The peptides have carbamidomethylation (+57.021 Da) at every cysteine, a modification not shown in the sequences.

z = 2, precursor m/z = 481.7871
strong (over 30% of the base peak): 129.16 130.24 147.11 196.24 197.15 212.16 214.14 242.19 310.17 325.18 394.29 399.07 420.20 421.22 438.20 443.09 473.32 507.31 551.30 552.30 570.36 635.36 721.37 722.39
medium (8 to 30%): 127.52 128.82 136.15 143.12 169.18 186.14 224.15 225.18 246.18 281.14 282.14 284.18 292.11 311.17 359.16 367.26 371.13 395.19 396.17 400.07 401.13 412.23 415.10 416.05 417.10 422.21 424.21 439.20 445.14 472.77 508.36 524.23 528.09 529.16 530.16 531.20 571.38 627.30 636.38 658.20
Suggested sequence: QIGLIQYK
Conf.: 99%
Other contenders: n/a
Modifications: none; Mass error: -0.0 ppm; Matched intensity: 39%; Cleavages seen: 5 of 7; From protein: Abortive infection protein (Tery_2182, Q113B1); Residues: 74-81; Order not shown by the fragments: Q1-I2, G3-L4
Identified fragments:
136.15: imm Y
147.11: y1
214.14: a2
224.15: b2-H2O
242.19: b2
281.14: b3-H2O
292.11: y2-H2O
310.17: y2
412.23: b4
420.20: y3-H2O
438.20: y3
472.77: prec-H2O²⁺
507.31: b5-H2O
551.30: y4
552.30: y4 M+1
635.36: b6-H2O
721.37: y6
722.39: y6 M+1

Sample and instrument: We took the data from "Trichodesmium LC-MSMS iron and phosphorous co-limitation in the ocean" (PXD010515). Origin (species): Trichodesmium erythraeum IMS101. Experimental condition: strain: IMS101. Proteins were digested with trypsin. Acquisition was done on Orbitrap Fusion. Fragment masses are of low resolution, good to about 0.5 m/z.